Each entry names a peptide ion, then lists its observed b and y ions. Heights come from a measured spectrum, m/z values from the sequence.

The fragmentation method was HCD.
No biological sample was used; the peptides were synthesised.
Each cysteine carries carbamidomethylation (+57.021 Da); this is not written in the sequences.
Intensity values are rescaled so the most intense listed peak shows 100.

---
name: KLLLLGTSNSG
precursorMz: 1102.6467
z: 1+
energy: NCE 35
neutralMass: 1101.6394
mz_values: [468.354, 581.438, 355.270, 635.299, 739.508, 638.460, 242.186, 940.583, 748.384, 826.540, 277.114, 1027.615, 364.146, 522.215, 465.194]
intensity_values: [100, 85, 53, 29, 26, 23, 20, 16, 12, 10, 9, 8, 7, 7, 5]
label: ["b4", "b5", "b3", "y7", "b7", "b6", "b2", "b9", "y8", "b8", "y3", "b10", "y4", "y6", "y5"]

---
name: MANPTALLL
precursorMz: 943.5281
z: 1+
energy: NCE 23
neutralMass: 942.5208
mz_values: [812.433, 699.349, 586.265, 627.408, 741.451, 515.228, 317.128]
intensity_values: [100, 85, 30, 30, 9, 6, 3]
label: ["b8", "b7", "b6", "y6", "y7", "b5", "b3"]

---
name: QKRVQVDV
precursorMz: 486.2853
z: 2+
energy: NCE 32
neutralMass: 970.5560
mz_values: [233.113, 427.746, 640.389, 118.086, 854.484, 739.457, 715.410, 843.505, 413.262, 512.330, 256.669, 370.232]
intensity_values: [100, 98, 62, 52, 50, 38, 35, 25, 15, 12, 10, 8]
label: ["y2", "b7^2", "b5", "y1", "b7", "b6", "y6", "y7", "b3", "b4", "b4^2", "b6^2"]

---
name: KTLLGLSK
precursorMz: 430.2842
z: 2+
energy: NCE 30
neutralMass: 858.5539
mz_values: [731.466, 630.419, 404.250, 517.334, 234.145, 147.113, 713.456, 347.229, 626.424, 230.150, 456.318, 513.340, 343.234]
intensity_values: [100, 58, 31, 30, 29, 21, 17, 7, 7, 5, 3, 3, 2]
label: ["y7", "y6", "y4", "y5", "y2", "y1", "b7", "y3", "b6", "b2", "b4", "b5", "b3"]

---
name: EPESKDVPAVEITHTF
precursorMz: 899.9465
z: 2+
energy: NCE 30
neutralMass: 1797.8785
mz_values: [1014.525, 404.193, 785.368, 882.420, 505.241, 1228.621, 747.367, 618.325, 835.425, 1113.594, 686.299, 786.899, 817.407, 227.103, 267.134, 722.378, 846.436, 766.883, 917.473, 1052.526, 1294.652, 1443.748, 356.145, 443.177, 1356.716, 1395.700, 166.086, 571.272, 591.288]
intensity_values: [100, 54, 44, 44, 43, 26, 21, 17, 17, 15, 13, 12, 11, 10, 10, 9, 9, 7, 7, 7, 6, 6, 5, 5, 5, 5, 4, 4, 4]
label: ["y9", "y3", "b7", "b8", "y4", "y11", "y6", "y5", "y15^2", "y10", "b6", "y14^2", "b15^2", "b2", "y2", "y13^2", "y7", "b14^2", "y8", "b10", "b12", "y13", "b3", "b4", "y12", "b13", "y1", "b5", "b11^2"]

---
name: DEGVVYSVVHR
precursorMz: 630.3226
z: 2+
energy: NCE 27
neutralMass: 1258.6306
mz_values: [859.478, 760.410, 302.098, 401.167, 597.347, 508.288, 245.077, 500.235, 1015.568, 430.243, 411.246, 312.178, 175.119, 510.315, 572.809, 479.777, 958.547, 380.709, 663.298, 1085.526, 750.330]
intensity_values: [100, 85, 69, 54, 36, 25, 21, 15, 15, 13, 12, 10, 9, 8, 7, 6, 4, 3, 3, 2, 1]
label: ["y7", "y6", "b3", "b4", "y5", "y9^2", "b2", "b5", "y9", "y7^2", "y3", "y2", "y1", "y4", "y10^2", "y8^2", "y8", "y6^2", "b6", "b10", "b7"]

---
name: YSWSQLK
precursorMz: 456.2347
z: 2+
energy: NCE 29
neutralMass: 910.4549
mz_values: [748.399, 661.367, 475.287, 251.103, 260.197, 147.113, 388.255, 331.187, 374.703]
intensity_values: [100, 83, 51, 20, 13, 11, 7, 2, 2]
label: ["y6", "y5", "y4", "b2", "y2", "y1", "y3", "y5^2", "y6^2"]

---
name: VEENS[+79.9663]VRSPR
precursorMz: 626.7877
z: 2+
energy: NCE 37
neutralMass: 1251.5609
mz_values: [229.118, 359.204, 175.119, 307.690, 272.172, 358.161, 515.305, 614.373]
intensity_values: [100, 59, 56, 55, 43, 16, 14, 11]
label: ["b2", "y3", "y1", "y5^2", "y2", "b3", "y4", "y5"]

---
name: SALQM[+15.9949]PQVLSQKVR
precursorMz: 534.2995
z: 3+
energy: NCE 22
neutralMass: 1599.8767
mz_values: [665.369, 721.911, 601.340, 527.822, 159.076, 272.160, 547.254, 400.219, 617.373, 730.457, 1054.637, 365.732, 757.430]
intensity_values: [100, 81, 72, 70, 28, 19, 9, 7, 5, 5, 5, 2, 2]
label: ["y11^2", "y12^2", "y10^2", "y9^2", "b2", "b3", "b5", "b4", "y5", "y6", "y9", "y6^2", "y13^2"]

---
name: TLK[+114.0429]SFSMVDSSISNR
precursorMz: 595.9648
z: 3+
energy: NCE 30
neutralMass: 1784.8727
mz_values: [778.369, 663.342, 376.194, 576.310, 909.450, 489.278, 877.437, 215.139, 175.119, 457.277, 691.377, 786.378, 1008.518, 289.162, 455.229, 544.309, 1095.510]
intensity_values: [100, 49, 39, 33, 30, 24, 24, 15, 13, 8, 7, 7, 7, 4, 3, 3, 3]
label: ["y7", "y6", "y3", "y5", "b7", "y4", "y8", "b2", "y1", "b3", "b5", "y13^2", "b8", "y2", "b7^2", "b4", "y10"]

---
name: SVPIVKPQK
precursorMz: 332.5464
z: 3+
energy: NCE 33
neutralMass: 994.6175
mz_values: [372.224, 147.113, 599.388, 500.319, 187.108, 712.472, 275.171, 356.739, 186.616, 405.266, 300.197]
intensity_values: [100, 28, 25, 24, 13, 12, 8, 6, 3, 3, 2]
label: ["y3", "y1", "y5", "y4", "b2", "y6", "y2", "y6^2", "y3^2", "y7^2", "y5^2"]

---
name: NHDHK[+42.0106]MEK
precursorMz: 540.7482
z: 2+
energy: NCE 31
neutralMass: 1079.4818
mz_values: [829.387, 483.727, 252.109, 714.360, 147.113, 467.695, 337.654, 367.136, 674.300, 577.301, 407.196, 805.341, 934.384, 276.155, 403.174, 504.195]
intensity_values: [100, 87, 82, 65, 59, 31, 27, 25, 25, 24, 22, 22, 19, 17, 15, 15]
label: ["y6", "y7^2", "b2", "y5", "y1", "b7^2", "b5^2", "b3", "b5", "y4", "y3", "b6", "b7", "y2", "b6^2", "b4"]